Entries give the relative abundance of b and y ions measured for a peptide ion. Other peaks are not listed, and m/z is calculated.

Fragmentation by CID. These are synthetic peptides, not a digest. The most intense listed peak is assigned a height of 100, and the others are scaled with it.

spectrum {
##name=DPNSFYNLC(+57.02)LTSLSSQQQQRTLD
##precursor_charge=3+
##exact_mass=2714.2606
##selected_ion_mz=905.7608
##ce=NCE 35
#mass | Abundance [%] | label
504.278 | 20 | y4
632.336 | 10 | y5
724.294 | 10 | b6
746.374 | 10 | y13++
760.395 | 10 | y6
838.337 | 10 | b7
882.931 | 10 | y15++
888.453 | 30 | y7
951.421 | 20 | b8
1184.553 | 100 | b20++
1190.576 | 10 | y10
1235.077 | 100 | b21++
1325.583 | 20 | b11
}

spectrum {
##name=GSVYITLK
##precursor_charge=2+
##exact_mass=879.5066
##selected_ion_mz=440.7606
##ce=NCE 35
#mass | Abundance [%] | label
145.061 | 5 | b2
147.113 | 2 | y1
244.129 | 24 | b3
260.197 | 3 | y2
361.245 | 10 | y3
368.734 | 29 | y6++
407.193 | 8 | b4
412.250 | 19 | y7++
474.329 | 17 | y4
520.277 | 5 | b5
621.324 | 2 | b6
637.392 | 100 | y5
734.408 | 2 | b7
736.460 | 19 | y6
}

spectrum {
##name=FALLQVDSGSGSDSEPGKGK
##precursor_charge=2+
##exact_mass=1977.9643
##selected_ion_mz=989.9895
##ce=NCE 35
#mass | Abundance [%] | label
332.197 | 13 | b3
389.251 | 4 | y4
445.281 | 8 | b4
481.233 | 1 | y10++
486.303 | 87 | y5
553.260 | 7 | y12++
573.340 | 16 | b5
596.776 | 6 | y13++
615.346 | 7 | y6
654.289 | 6 | y14++
672.408 | 14 | b6
702.378 | 50 | y7
703.823 | 3 | y15++
767.853 | 6 | y16++
787.435 | 23 | b7
817.405 | 14 | y8
824.395 | 42 | y17++
874.467 | 18 | b8
880.937 | 26 | y18++
888.426 | 4 | b18++
904.437 | 18 | y9
916.937 | 16 | b19++
931.488 | 13 | b9
961.458 | 28 | y10
1018.520 | 7 | b10
1048.491 | 18 | y11
1075.542 | 2 | b11
1105.512 | 38 | y12
1162.574 | 8 | b12
1192.544 | 100 | y13
1277.601 | 27 | b13
1307.571 | 84 | y14
1364.633 | 6 | b14
1406.639 | 53 | y15
1493.675 | 36 | b15
1534.698 | 20 | y16
1590.728 | 2 | b16
1647.750 | 4 | b17
1775.845 | 4 | b18
1832.866 | 3 | b19
}

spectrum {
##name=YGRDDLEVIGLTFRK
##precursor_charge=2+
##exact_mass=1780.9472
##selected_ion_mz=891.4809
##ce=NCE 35
#mass | Abundance [%] | label
377.193 | 11 | b3
492.220 | 26 | b4
607.247 | 100 | b5
703.388 | 5 | y12++
720.331 | 5 | b6
721.436 | 21 | y6
781.438 | 5 | y13++
809.949 | 11 | y14++
818.428 | 100 | b14++
834.520 | 16 | y7
849.374 | 37 | b7
933.588 | 32 | y8
948.442 | 11 | b8
1061.526 | 16 | b9
1062.631 | 21 | y9
1118.548 | 5 | b10
1175.715 | 79 | y10
1231.632 | 11 | b11
1290.742 | 26 | y11
1405.769 | 11 | y12
1479.748 | 5 | b13
}

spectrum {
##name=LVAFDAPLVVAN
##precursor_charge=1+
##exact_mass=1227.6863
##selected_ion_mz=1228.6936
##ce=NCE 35
#mass | Abundance [%] | label
612.372 | 18 | y6
617.329 | 4 | b6
683.409 | 6 | y7
714.382 | 6 | b7
827.466 | 16 | b8
926.535 | 93 | b9
945.504 | 4 | y9
1016.541 | 5 | y10
1025.603 | 100 | b10
1096.640 | 62 | b11
}

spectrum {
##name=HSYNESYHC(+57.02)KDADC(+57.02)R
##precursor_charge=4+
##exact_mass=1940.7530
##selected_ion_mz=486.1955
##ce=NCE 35
#mass | Abundance [%] | label
225.098 | 10 | b2
225.592 | 3 | y3++
251.606 | 4 | b4++
261.110 | 4 | y4++
316.127 | 3 | b5++
318.624 | 4 | y5++
335.150 | 54 | y2
340.139 | 3 | b8+++
354.480 | 38 | y8+++
359.643 | 4 | b6++
382.671 | 3 | y6++
388.162 | 10 | b3
408.834 | 18 | y9+++
437.845 | 68 | y10+++
450.177 | 29 | y3
462.687 | 32 | y7++
474.523 | 50 | b11+++
498.202 | 4 | b12+++
502.204 | 21 | b4
509.704 | 6 | b8++
518.874 | 7 | y12+++
521.214 | 31 | y4
531.216 | 100 | y8++
536.544 | 38 | b13+++
573.228 | 24 | y13+++
589.720 | 7 | b9++
589.888 | 9 | b14+++
602.239 | 59 | y14+++
612.748 | 79 | y9++
631.247 | 29 | b5
636.241 | 21 | y5
653.767 | 16 | b10++
656.264 | 72 | y10++
711.281 | 7 | b11++
718.279 | 10 | b6
720.785 | 18 | y11++
746.799 | 1 | b12++
764.336 | 4 | y6
777.807 | 21 | y12++
881.342 | 6 | b7
924.366 | 4 | y7
}

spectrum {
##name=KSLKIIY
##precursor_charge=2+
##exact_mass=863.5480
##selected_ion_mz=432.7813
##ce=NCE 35
#mass | Abundance [%] | label
182.081 | 62 | y1
285.702 | 4 | b5++
295.165 | 25 | y2
329.218 | 8 | b3
342.244 | 54 | b6++
457.313 | 17 | b4
536.344 | 8 | y4
570.397 | 25 | b5
649.428 | 21 | y5
683.481 | 71 | b6
736.460 | 100 | y6
}

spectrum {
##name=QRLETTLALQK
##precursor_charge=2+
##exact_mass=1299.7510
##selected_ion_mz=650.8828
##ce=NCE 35
#mass | Abundance [%] | label
275.171 | 12 | y2
285.167 | 4 | b2
388.255 | 21 | y3
421.740 | 8 | b7++
457.259 | 21 | b8++
459.293 | 25 | y4
513.801 | 8 | b9++
527.294 | 21 | b4
572.377 | 8 | y5
577.830 | 8 | b10++
628.341 | 17 | b5
673.424 | 8 | y6
729.389 | 17 | b6
774.472 | 17 | y7
842.473 | 38 | b7
903.515 | 4 | y8
913.510 | 92 | b8
1016.599 | 17 | y9
1026.594 | 100 | b9
1154.653 | 54 | b10
1172.700 | 8 | y10
}

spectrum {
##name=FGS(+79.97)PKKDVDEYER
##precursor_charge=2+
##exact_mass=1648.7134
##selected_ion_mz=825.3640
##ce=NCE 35
#mass | Abundance [%] | label
304.162 | 1 | y2
372.096 | 5 | b3
467.225 | 19 | y3
469.148 | 2 | b4
470.220 | 1 | b8++
527.734 | 3 | b9++
591.293 | 3 | y9++
592.255 | 3 | b10++
596.267 | 71 | y4
597.243 | 28 | b5
639.820 | 100 | y10++
711.294 | 12 | y5
723.319 | 14 | y11++
725.338 | 14 | b6
738.308 | 2 | b12++
751.830 | 2 | y12++
810.363 | 25 | y6
840.365 | 5 | b7
925.390 | 39 | y7
939.434 | 4 | b8
1053.485 | 34 | y8
1054.460 | 46 | b9
1181.580 | 1 | y9
1183.503 | 3 | b10
1278.632 | 12 | y10
1346.566 | 1 | b11
1475.609 | 3 | b12
}

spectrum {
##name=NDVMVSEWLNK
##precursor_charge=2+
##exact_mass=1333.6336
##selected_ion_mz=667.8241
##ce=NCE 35
#mass | Abundance [%] | label
230.077 | 11 | b2
261.156 | 14 | y2
329.146 | 60 | b3
374.240 | 13 | y3
460.186 | 28 | b4
553.289 | 4 | y9++
559.254 | 53 | b5
560.319 | 32 | y4
610.803 | 1 | y10++
646.286 | 12 | b6
689.362 | 16 | y5
775.329 | 11 | b7
776.394 | 96 | y6
875.462 | 61 | y7
961.408 | 18 | b8
1006.503 | 100 | y8
1074.492 | 30 | b9
1105.571 | 24 | y9
1188.535 | 10 | b10
}

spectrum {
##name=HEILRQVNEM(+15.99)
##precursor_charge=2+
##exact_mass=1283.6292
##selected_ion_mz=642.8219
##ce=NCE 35
#mass | Abundance [%] | label
267.109 | 31 | b2
295.096 | 4 | y2
380.193 | 12 | b3
389.222 | 2 | b6++
409.139 | 12 | y3
438.756 | 5 | b7++
493.277 | 11 | b4
495.778 | 27 | b8++
508.207 | 3 | y4
560.299 | 100 | b9++
574.292 | 2 | y9++
649.378 | 7 | b5
777.437 | 8 | b6
792.367 | 20 | y6
876.505 | 41 | b7
905.451 | 29 | y7
990.548 | 17 | b8
1018.535 | 54 | y8
1119.591 | 12 | b9
1147.578 | 20 | y9
}

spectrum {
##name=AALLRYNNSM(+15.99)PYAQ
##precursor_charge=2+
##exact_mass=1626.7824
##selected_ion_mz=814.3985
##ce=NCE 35
#mass | Abundance [%] | label
256.166 | 1 | b3
369.250 | 2 | b4
381.177 | 2 | y3
478.230 | 66 | y4
525.351 | 17 | b5
575.787 | 7 | b10++
624.314 | 2 | b11++
625.265 | 8 | y5
630.277 | 2 | y10++
686.819 | 5 | y11++
688.414 | 13 | b6
705.845 | 13 | b12++
712.297 | 7 | y6
741.364 | 63 | b13++
743.361 | 10 | y12++
778.880 | 8 | y13++
802.457 | 16 | b7
826.340 | 6 | y7
916.500 | 10 | b8
940.383 | 6 | y8
1003.532 | 8 | b9
1103.446 | 14 | y9
1150.567 | 100 | b10
1259.547 | 5 | y10
1372.631 | 1 | y11
1410.683 | 9 | b12
1481.721 | 9 | b13
}